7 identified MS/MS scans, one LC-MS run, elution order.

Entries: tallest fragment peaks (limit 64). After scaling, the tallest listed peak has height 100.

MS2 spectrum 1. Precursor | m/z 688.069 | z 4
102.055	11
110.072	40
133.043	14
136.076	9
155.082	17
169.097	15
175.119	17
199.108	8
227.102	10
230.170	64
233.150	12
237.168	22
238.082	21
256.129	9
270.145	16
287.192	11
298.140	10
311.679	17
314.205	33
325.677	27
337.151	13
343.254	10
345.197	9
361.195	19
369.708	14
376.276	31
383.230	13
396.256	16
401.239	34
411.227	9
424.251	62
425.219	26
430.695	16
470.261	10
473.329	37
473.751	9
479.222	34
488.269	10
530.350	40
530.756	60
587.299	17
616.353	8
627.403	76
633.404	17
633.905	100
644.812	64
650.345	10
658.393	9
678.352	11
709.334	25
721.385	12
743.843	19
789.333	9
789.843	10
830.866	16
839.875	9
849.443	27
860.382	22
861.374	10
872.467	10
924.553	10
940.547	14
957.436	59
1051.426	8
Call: [+229.1629]-RGDQC[+57.0215]VDIDEC[+57.0215]TIPPYC[+57.0215]HQR at M+1
Est. probability: 0.90
Could also be: none
Theoretical neutral mass: 2747.2417 Da
Intensity explained: 33%
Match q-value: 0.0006
Annotation: 102.055 [immonium E] | 110.072 [immonium H] | 133.043 [immonium C(cam)] | 136.076 [immonium Y] | 175.119 [y1] | 230.170 [cleaved tag] | 430.695 [y6++] | 479.222 [y7++] | 530.756 [b7++] | 587.299 [b8++] | 644.812 [b9++] | 709.334 [b10++] | 830.866 [b12-H2O++] | 839.875 [b12++] | 860.382 [y6] | 957.436 [y7]

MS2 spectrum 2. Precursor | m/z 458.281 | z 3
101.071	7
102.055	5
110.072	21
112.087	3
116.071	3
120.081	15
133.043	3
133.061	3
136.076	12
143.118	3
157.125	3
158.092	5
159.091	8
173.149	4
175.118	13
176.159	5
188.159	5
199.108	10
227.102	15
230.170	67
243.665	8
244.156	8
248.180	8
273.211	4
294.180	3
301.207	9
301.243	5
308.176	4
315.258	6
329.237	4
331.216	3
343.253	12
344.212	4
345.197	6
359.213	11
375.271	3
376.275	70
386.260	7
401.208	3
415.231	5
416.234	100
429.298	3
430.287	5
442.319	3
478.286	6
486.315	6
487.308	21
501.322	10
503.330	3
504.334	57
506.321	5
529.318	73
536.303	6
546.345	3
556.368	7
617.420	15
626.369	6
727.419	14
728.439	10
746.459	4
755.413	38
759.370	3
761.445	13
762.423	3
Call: [+229.1629]-ADIPEIQK[+229.1629] at M+1
Est. probability: 0.99
Could also be: none
Theoretical neutral mass: 1370.8175 Da
Intensity explained: 66%
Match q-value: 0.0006
Annotation: 101.071 [immonium Q] | 102.055 [immonium E] | 199.108 [int PE-CO] | 227.102 [int PE] | 230.170 [cleaved tag] | 244.156 [y2-NH3++] | 273.211 [a1] | 301.207 [b1] | 376.275 [y1] | 416.234 [b2] | 487.308 [y2-NH3] | 501.322 [a3] | 504.334 [y2] | 529.318 [b3] | 617.420 [y3] | 626.369 [b4] | 727.419 [a5] | 746.459 [y4] | 755.413 [b5]

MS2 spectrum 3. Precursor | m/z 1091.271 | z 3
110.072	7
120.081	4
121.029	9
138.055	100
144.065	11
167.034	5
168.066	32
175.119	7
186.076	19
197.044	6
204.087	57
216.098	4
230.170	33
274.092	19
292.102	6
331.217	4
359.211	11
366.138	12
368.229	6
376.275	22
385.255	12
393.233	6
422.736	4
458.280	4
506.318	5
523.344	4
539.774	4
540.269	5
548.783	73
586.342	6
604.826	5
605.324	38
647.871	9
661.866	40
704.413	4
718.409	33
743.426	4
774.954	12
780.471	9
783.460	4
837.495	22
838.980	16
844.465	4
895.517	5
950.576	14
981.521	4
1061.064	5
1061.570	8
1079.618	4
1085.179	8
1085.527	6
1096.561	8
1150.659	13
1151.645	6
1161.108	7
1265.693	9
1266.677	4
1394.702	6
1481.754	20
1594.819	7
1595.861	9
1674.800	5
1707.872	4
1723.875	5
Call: [+229.1629]-RDTIEHDLLLLQLSEDAELGPAVQPLR at M+1
Est. probability: 0.99
Could also be: none
Theoretical neutral mass: 3269.7822 Da
Intensity explained: 50%
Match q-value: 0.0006
Annotation: 110.072 [immonium H] | 175.119 [y1] | 230.170 [cleaved tag] | 368.229 [y3-NH3] | 385.255 [y3] | 422.736 [b5++] | 539.774 [b7-H2O++] | 540.269 [b7-NH3++] | 548.783 [b7++] | 605.324 [b8++] | 661.866 [b9++] | 718.409 [b10++] | 774.954 [b11++] | 780.471 [y7] | 837.495 [y8] | 838.980 [b12++] | 844.465 [b5] | 895.517 [b13++] | 950.576 [y9] | 981.521 [b6] | 1061.064 [b16++] | 1061.570 [b16++ iso1] | 1079.618 [y10] | 1096.561 [b7] | 1150.659 [y11] | 1161.108 [b18++] | 1265.693 [y12] | 1481.754 [y14] | 1594.819 [y15]

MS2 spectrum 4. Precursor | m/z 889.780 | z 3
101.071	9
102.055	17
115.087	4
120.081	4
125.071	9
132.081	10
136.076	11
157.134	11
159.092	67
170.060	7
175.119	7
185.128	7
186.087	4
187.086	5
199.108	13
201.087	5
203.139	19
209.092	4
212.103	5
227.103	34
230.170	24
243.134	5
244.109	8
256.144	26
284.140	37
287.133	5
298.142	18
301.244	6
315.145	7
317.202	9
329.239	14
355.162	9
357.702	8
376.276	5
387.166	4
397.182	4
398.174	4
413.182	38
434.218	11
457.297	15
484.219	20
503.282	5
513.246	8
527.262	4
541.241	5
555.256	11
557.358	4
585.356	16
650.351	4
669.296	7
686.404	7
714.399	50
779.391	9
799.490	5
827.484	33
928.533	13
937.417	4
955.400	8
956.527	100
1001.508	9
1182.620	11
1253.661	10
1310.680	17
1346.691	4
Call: [+229.1629]-VQQELEPEAGWQTGQPWEAALA
Est. probability: 0.90
Could also be: none
Theoretical neutral mass: 2666.3179 Da
Intensity explained: 81%
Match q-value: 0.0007
Annotation: 101.071 [immonium Q] | 102.055 [immonium E] | 159.092 [immonium W] | 185.128 [y2-H2O] | 186.087 [int GQ] | 199.108 [int EP-CO] | 201.087 [int EA] | 203.139 [y2] | 209.092 [int EP-H2O] | 227.103 [int EP] | 230.170 [cleaved tag] | 243.134 [int EL] | 244.109 [int GW] | 256.144 [int PW-CO] | 284.140 [int PW] | 287.133 [int QTG] | 298.142 [int PEA] | 301.244 [a1] | 315.145 [int WQ] | 329.239 [b1] | 355.162 [int PEAG] | 387.166 [int WEA] | 413.182 [int PWE] | 457.297 [b2] | 484.219 [int PWEA] | 541.241 [int QPWE] | 555.256 [int PWEAA] | 557.358 [a3] | 585.356 [b3] | 669.296 [int PEAGWQ] | 686.404 [a4] | 714.399 [b4] | 799.490 [a5] | 827.484 [b5] | 928.533 [a6] | 956.527 [b6] | 1182.620 [b8] | 1253.661 [b9] | 1310.680 [b10]

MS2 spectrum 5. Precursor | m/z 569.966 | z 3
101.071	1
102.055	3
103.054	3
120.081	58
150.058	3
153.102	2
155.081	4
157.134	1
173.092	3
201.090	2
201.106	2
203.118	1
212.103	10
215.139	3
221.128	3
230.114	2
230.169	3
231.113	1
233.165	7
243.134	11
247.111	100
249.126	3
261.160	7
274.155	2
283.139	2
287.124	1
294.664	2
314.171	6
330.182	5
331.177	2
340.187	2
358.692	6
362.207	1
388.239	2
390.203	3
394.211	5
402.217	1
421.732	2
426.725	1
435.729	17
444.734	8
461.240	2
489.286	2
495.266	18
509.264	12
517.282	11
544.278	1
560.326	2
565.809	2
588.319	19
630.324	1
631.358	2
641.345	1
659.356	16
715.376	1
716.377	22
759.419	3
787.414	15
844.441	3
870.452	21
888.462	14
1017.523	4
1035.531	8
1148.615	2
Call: [+229.1629]-GTEAAGATFLEAIPM
Est. probability: 0.99
Could also be: none
Theoretical neutral mass: 1706.8752 Da
Intensity explained: 76%
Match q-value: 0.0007
Annotation: 102.055 [immonium E] | 120.081 [immonium F] | 150.058 [y1] | 155.081 [int AT-H2O] | 173.092 [int AT] | 212.103 [int GAT-H2O] | 215.139 [int LE-CO] | 230.114 [int GAT] | 230.169 [cleaved tag] | 233.165 [int FL-CO] | 243.134 [int LE] | 247.111 [y2] | 261.160 [int FL] | 314.171 [int LEA] | 362.207 [int TFL] | 388.239 [b2] | 390.203 [int FLE] | 461.240 [int FLEA] | 489.286 [a3] | 517.282 [b3] | 560.326 [a4] | 588.319 [b4] | 631.358 [a5] | 641.345 [b5-H2O] | 659.356 [b5] | 716.377 [b6] | 759.419 [a7] | 787.414 [b7] | 870.452 [b8-H2O] | 888.462 [b8] | 1017.523 [b9-H2O] | 1035.531 [b9] | 1148.615 [b10]

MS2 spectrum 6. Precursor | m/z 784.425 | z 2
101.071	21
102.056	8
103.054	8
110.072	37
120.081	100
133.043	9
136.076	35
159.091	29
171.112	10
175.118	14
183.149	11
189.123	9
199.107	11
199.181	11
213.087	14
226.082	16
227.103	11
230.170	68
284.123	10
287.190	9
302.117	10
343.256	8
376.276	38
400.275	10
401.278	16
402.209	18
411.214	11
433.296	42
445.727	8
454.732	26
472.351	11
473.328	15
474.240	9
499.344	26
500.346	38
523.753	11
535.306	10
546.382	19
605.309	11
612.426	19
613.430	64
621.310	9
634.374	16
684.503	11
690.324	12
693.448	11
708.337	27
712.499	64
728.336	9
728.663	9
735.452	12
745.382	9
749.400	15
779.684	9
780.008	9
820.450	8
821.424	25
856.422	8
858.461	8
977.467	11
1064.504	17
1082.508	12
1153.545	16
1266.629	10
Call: [+229.1629]-EDFSLSSSALIGL
Est. probability: 0.99
Could also be: none
Theoretical neutral mass: 1566.8344 Da
Intensity explained: 29%
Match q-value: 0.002
Annotation: 102.056 [immonium E] | 120.081 [immonium F] | 171.112 [y2-H2O] | 189.123 [y2] | 230.170 [cleaved tag] | 474.240 [b2] | 621.310 [b3] | 690.324 [b4-H2O] | 708.337 [b4] | 821.424 [b5] | 977.467 [b7-H2O] | 1064.504 [b8-H2O] | 1082.508 [b8] | 1153.545 [b9] | 1266.629 [b10]

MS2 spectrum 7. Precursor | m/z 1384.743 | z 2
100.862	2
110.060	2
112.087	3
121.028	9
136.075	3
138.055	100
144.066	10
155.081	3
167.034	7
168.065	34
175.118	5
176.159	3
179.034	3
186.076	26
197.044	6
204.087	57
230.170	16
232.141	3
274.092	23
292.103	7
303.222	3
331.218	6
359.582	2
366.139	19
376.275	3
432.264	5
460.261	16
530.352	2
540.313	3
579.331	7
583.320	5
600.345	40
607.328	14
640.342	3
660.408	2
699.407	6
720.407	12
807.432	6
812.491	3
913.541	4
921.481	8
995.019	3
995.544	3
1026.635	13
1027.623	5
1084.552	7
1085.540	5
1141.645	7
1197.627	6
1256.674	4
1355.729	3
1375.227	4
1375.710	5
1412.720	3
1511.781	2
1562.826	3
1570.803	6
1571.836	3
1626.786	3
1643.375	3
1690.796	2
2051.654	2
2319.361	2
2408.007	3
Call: [+229.1629]-TEFLSNYLTNVDDITLVPGTLGR at M+1
Est. probability: 0.99
Could also be: none
Theoretical neutral mass: 2766.4643 Da
Intensity explained: 38%
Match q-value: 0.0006
Annotation: 112.087 [immonium R-NH3] | 136.075 [immonium Y] | 175.118 [y1] | 230.170 [cleaved tag] | 232.141 [y2] | 303.222 [a1] | 331.218 [b1] | 432.264 [a2] | 460.261 [b2] | 579.331 [a3] | 583.320 [y6-NH3] | 600.345 [y6] | 607.328 [b3] | 699.407 [y7] | 720.407 [b4] | 807.432 [b5] | 812.491 [y8] | 913.541 [y9] | 921.481 [b6] | 1026.635 [y10] | 1084.552 [b7] | 1141.645 [y11] | 1197.627 [b8] | 1256.674 [y12] | 1355.729 [y13] | 1375.227 [prec-H2O++] | 1375.710 [prec-NH3++] | 1412.720 [b10] | 1511.781 [b11] | 1570.803 [y15] | 1626.786 [b12]

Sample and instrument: Source organism: Canis lupus familiaris. Conditions of this sample: material: cerebrospinal fluid. Digestion: trypsin. The peptides were measured on Q Exactive Plus.